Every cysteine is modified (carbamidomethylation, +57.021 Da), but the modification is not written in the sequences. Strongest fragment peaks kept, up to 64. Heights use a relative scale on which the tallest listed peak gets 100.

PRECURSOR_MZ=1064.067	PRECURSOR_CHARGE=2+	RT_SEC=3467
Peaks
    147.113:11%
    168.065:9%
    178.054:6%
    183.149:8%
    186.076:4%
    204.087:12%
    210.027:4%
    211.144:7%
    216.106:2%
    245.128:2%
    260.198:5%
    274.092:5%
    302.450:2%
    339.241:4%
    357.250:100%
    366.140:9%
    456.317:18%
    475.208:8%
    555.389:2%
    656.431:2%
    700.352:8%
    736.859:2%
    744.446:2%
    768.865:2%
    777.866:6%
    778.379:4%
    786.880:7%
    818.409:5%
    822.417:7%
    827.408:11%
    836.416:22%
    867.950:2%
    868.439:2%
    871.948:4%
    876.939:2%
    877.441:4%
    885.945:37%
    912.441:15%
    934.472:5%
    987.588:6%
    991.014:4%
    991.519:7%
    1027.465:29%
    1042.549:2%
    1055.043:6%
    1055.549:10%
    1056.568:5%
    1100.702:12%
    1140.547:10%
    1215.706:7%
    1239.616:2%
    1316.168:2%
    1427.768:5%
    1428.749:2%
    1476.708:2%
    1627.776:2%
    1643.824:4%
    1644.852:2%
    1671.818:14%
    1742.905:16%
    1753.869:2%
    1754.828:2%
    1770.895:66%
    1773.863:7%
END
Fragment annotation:
* 147.11 = y(1)
* 183.15 = int LP-CO
* 211.14 = int LP
* 245.13 = int PF
* 260.20 = y(2)
* 339.24 = y(3)-H2O
* 357.25 = y(3)
* 456.32 = y(4)
* 475.21 = b(4)
* 555.39 = y(5)
* 656.43 = y(6)
* 700.35 = b(6)
* 777.87 = b(14)-H2O++
* 786.88 = b(14)++
* 827.41 = b(15)-H2O++
* 836.42 = b(15)++
* 876.94 = b(16)-H2O++
* 877.44 = b(16)-NH3++
* 885.95 = b(16)++
* 912.44 = b(8)
* 934.47 = b(17)++
* 987.59 = y(9)
* 991.01 = b(18)++
* 991.52 = b(18)++ M+1
* 1027.47 = b(9)
* 1055.55 = parent-NH3++
* 1140.55 = b(10)
* 1215.71 = y(11)
* 1427.77 = y(13)
* 1643.82 = a(15)
* 1671.82 = b(15)
* 1753.87 = b(16)-NH3
* 1770.90 = b(16)
Best candidate: GRTCPKPDDLPFSTVVPLK, 99%
Elemental formula: C95H155N25O28S
Intensity explained: 76%
Protein: Beta-2-glycoprotein 1 (APOH, P02749)
Residues: 20-38
Protein's organism: Homo sapiens
Precursor neutral mass: 2126.119 Da
Peptide ends: one end was not made by the enzyme
Residues the ladder does not order: G1-C4, P5-K6, P7-D8, P11-S13

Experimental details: Biological source: Homo sapiens. Experimental condition: material: depleted plasma; time: baseline; treatment: none (pre-treatment); clinical group: axial spondyloarthritis, responder. Digestion protease: trypsin. Run on Q Exactive HF.